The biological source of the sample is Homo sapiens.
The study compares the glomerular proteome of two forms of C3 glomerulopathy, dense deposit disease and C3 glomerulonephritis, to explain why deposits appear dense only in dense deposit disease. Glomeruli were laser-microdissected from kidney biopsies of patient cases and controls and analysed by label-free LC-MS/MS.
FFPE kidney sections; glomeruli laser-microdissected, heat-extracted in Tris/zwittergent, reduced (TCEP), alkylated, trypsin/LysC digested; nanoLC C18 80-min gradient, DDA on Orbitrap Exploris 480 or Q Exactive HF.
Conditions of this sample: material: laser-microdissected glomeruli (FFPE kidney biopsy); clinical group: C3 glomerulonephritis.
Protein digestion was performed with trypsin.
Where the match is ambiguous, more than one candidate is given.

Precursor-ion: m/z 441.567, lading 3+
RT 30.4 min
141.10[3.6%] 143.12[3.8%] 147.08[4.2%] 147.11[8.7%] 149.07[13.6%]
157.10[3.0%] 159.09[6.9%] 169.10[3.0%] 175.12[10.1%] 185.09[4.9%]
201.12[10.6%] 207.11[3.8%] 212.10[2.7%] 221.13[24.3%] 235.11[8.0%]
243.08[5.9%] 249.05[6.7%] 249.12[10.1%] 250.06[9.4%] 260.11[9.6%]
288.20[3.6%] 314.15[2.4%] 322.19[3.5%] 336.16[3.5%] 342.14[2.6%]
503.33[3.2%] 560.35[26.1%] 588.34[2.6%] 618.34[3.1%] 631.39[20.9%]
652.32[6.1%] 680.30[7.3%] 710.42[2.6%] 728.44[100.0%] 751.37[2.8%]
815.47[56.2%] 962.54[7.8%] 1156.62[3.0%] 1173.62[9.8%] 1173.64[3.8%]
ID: MQTFSPAGSKLR (prob. 0.99)
PTMs: none | Formula: C57H95N17O17S | Matched intensity: 73% | Bond coverage: 9 of 11 | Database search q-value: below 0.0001 | Protein match: Laminin subunit alpha-5 (LAMA5, O15230) | Residues the ladder does not order: M1-Q2, S9-K10
Interpreted peaks:
y1: 175.12
y2: 288.20
y4: 503.33
y5: 560.35
y6: 631.39
y7: 728.44
y8: 815.47
y9: 962.54
b2: 260.11
y11-H2O: 1173.64
b2-NH3: 243.08
internal PA-CO: 141.10
internal SP-CO: 157.10
internal PA: 169.10
internal SP: 185.09
internal FS-CO: 207.11
internal TF-CO: 221.13
internal FS: 235.11
internal TF: 249.12
internal TFS: 336.16